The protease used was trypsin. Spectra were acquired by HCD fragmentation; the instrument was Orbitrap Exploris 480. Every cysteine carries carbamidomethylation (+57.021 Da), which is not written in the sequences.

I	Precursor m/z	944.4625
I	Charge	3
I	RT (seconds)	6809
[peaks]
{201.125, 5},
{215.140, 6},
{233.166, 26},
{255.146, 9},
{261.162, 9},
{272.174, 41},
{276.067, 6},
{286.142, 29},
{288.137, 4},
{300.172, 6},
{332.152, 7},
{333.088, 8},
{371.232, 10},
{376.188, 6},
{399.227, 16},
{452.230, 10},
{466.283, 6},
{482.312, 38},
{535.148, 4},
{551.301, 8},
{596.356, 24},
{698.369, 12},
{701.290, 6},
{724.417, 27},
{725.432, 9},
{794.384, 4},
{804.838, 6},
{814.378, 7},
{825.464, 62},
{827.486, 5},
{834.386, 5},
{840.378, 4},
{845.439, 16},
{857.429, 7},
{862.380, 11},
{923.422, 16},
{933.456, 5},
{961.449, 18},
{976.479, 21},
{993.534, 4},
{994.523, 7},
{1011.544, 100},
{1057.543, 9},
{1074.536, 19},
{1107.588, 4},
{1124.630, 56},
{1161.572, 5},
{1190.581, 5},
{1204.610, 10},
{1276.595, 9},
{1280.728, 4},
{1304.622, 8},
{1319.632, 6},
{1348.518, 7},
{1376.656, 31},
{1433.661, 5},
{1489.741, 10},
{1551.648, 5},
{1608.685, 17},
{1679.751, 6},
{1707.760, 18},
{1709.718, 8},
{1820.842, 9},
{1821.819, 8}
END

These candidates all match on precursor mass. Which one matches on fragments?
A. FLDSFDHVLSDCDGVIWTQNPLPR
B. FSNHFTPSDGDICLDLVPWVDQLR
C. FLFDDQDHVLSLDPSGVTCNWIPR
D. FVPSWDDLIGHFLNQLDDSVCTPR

Option A. Matching the b and y ions to the spectrum gives 20 for A, 0 for B, 2 for C and 2 for D.

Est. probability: 99%
Annotated peaks: 272.174 = y2 | 482.312 = y4 | 596.356 = y5 | 724.417 = y6 | 825.464 = y7 | 1011.544 = y8 | 1124.630 = y9 | 1280.728 = y11 | 261.162 = b2 | 376.188 = b3 | 862.380 = b7 | 961.449 = b8 | 1074.536 = b9 | 1161.572 = b10 | 1276.595 = b11 | 1551.648 = b13 | 1608.685 = b14 | 804.838 = b14^2 | 1707.760 = b15 | 1820.842 = b16 | 255.146 = y2-NH3 | 993.534 = y8-H2O | 994.523 = y8-NH3 | 233.166 = a2 | 834.386 = a7 | 933.456 = a8 | 1679.751 = a15 | 201.125 = int(LS) | 276.067 = int(DC) | 288.137 = int(WT) | 300.172 = int(IW) | 333.088 = int(CDG)
Further peaks fit a co-eluting peptide: IGDLLGDFSLFEDKYR, charge 2, m/z 944.48; its peaks: 286.142 = b3 | 399.227 = b4 | 466.283 = y3 | 1057.543 = y8 | 1204.610 = y9 | 1319.632 = y10 | 1376.656 = y11 | 1489.741 = y12